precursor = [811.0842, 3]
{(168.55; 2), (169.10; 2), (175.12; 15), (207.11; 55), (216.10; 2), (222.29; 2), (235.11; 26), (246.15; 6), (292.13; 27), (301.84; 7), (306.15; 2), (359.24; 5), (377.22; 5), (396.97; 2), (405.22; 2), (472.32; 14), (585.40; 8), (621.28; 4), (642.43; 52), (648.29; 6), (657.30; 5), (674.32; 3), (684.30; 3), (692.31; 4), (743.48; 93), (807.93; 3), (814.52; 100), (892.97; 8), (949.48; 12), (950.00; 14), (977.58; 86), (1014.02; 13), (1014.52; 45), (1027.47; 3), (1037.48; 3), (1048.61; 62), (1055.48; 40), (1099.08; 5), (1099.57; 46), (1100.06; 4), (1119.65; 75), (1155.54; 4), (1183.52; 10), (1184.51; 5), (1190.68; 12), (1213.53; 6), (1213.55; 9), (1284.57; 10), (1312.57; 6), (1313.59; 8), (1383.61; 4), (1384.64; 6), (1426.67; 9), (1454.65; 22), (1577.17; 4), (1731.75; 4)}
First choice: unidentified
Precursor neutral mass: 2430.231 Da

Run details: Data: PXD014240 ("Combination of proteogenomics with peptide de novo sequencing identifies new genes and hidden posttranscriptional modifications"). The sample under study is from Sordaria macrospora. Sample details: strain: R19027 (wild type); genotype: wild type; genome: PRJNA391581; material: mycelium; time: 7 days; medium: BMM liquid medium; method: trypsin digestion, pH 8. Protein digestion was performed with trypsin.